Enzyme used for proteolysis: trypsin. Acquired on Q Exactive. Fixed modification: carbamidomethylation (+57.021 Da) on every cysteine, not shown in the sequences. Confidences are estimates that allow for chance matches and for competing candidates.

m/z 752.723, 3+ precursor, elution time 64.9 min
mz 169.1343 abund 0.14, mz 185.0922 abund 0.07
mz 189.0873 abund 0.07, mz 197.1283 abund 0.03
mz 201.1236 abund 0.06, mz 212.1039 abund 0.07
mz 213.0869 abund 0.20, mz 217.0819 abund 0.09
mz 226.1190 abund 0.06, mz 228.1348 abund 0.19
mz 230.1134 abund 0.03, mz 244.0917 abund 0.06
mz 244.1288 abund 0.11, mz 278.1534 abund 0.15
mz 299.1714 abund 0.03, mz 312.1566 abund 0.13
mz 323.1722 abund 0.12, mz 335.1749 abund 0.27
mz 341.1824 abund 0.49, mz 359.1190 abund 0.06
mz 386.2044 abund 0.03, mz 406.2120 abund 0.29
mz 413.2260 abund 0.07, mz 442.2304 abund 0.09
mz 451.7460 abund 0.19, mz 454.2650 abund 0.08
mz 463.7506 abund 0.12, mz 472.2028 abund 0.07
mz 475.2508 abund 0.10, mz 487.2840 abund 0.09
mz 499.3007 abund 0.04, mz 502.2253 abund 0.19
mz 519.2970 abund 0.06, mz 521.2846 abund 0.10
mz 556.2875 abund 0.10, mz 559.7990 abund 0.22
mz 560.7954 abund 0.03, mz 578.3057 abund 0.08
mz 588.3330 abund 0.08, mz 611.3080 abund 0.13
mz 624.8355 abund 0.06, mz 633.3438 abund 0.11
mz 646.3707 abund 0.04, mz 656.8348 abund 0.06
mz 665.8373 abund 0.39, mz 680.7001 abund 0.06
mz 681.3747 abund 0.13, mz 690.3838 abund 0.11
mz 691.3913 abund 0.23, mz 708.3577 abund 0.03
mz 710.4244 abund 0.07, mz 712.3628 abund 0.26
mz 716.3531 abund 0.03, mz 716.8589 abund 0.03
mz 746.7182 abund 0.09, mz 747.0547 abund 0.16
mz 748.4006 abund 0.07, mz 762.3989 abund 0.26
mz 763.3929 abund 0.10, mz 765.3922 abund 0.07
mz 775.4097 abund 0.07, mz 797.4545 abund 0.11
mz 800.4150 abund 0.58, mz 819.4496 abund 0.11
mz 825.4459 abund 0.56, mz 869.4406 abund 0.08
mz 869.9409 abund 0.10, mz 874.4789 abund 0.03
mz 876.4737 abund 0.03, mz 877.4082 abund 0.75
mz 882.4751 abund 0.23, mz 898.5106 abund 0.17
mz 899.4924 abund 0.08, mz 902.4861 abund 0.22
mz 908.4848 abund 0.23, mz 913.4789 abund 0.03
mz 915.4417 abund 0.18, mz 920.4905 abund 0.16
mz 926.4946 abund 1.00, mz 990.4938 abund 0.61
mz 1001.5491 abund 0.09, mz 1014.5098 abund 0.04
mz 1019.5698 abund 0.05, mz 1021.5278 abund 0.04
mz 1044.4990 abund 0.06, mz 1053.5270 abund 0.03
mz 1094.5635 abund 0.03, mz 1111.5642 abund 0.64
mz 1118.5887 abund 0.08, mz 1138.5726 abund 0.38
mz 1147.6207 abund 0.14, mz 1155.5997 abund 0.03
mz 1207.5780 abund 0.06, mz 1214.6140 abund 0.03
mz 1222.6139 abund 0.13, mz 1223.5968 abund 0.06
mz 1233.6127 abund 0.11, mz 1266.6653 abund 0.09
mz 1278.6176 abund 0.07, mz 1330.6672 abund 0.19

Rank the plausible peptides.
SEERPLLTPDKIDENIAGMK, probability 0.99

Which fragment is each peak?
y(2) +MK	278.1534
y(3) +G	335.1749
y(4) +A	406.2120
y(5) +I	519.2970
y(6) +N	633.3438
y(8) +DE	877.4082
y(9) +I	990.4938
y(10) +K	1118.5887
y(10)^2+	559.7990
y(11) +D	1233.6127
y(12) +P	1330.6672
y(12)^2+	665.8373
y(18)^3+	680.7001
b(2) +SE	217.0819
b(4) +ER	502.2253
b(6) +PL	712.3628
b(7) +L	825.4459
b(7)^2+	413.2260
b(8) +T	926.4946
b(8)^2+	463.7506
b(10) +PD	1138.5726
b(11) +K	1266.6653
b(12)^2+ +I	690.3838
b(15)^2+ +DEN	869.4406
y(12)-H2O^2+	656.8348
b(8)-H2O	908.4848
b(11)-H2O^2+	624.8355
b(12)-H2O^2+	681.3747
a(2)	189.0873
a(7)	797.4545
parent-H2O^3+	746.7182
parent-NH3^3+	747.0547
PD-CO internal	185.0922
PD internal	213.0869
NI internal	228.1348
EN internal	244.0917
DK internal	244.1288
NIA internal	299.1714
PDK internal	341.1824
DEN internal	359.1190
TPDK internal	442.2304
PDKI internal	454.2650
IDEN internal	472.2028
b(15)^2+ 13C	869.9409
Apparently also in the isolation window: AAHAGIGLAGTVQPVDPDLAQEK [z=3] - y(4) 475.2508, b(6) 521.2846, b(7) 578.3057, y(5) 588.3330, b(8) 691.3913, y(7) 800.4150, b(10) 819.4496, y(8) 915.4417, b(11) 920.4905, y(9) 1014.5098, b(12) 1019.5698, y(10) 1111.5642, b(13) 1147.6207